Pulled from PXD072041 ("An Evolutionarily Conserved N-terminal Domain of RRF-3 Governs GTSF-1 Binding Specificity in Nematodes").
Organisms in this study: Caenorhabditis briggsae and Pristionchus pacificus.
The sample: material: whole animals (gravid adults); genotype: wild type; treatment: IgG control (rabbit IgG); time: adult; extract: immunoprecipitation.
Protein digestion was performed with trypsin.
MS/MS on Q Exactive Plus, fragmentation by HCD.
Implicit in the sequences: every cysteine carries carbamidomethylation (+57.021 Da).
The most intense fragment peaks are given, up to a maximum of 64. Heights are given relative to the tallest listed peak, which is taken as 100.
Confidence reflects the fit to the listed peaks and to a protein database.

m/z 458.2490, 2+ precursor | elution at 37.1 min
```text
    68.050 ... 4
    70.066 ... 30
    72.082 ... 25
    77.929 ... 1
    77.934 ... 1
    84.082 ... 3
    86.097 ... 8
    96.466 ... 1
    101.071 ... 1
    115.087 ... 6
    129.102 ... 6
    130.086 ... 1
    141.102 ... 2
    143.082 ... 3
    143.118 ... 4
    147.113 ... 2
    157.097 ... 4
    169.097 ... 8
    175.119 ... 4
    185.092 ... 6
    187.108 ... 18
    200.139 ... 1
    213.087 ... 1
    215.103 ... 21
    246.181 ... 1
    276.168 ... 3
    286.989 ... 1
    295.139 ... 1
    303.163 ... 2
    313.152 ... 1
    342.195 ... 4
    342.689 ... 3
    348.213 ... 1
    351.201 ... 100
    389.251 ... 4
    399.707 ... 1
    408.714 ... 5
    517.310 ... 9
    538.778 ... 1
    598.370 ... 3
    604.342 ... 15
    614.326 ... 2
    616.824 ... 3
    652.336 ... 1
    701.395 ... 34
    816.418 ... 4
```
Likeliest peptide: VDPSQITR
Confidence in the match: 99%
Modifications: none | Formula: C38H66N12O14 | Calculated mass: 914.4821 Da | Mass error: +1.4 ppm | Matched intensity: 83% | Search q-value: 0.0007 | Neutral mass: 914.483 Da | Order not fixed by the main ion series: none
Fragment annotation: imm. P at 70.066; imm. V at 72.082; imm. L/I at 86.097; imm. Q at 101.071; int(PS-CO) at 157.097; y1 at 175.119; int(PS) at 185.092; a2 at 187.108; int(DP) at 213.087; b2 at 215.103; y2 at 276.168; int(PSQ-H2O) at 295.139; int(PSQ) at 313.152; y6-H2O++ at 342.195; y6-NH3++ at 342.689; y6++ at 351.201; y3 at 389.251; y7-H2O++ at 399.707; y7++ at 408.714; y4 at 517.310; y5 at 604.342; y6 at 701.395; y7 at 816.418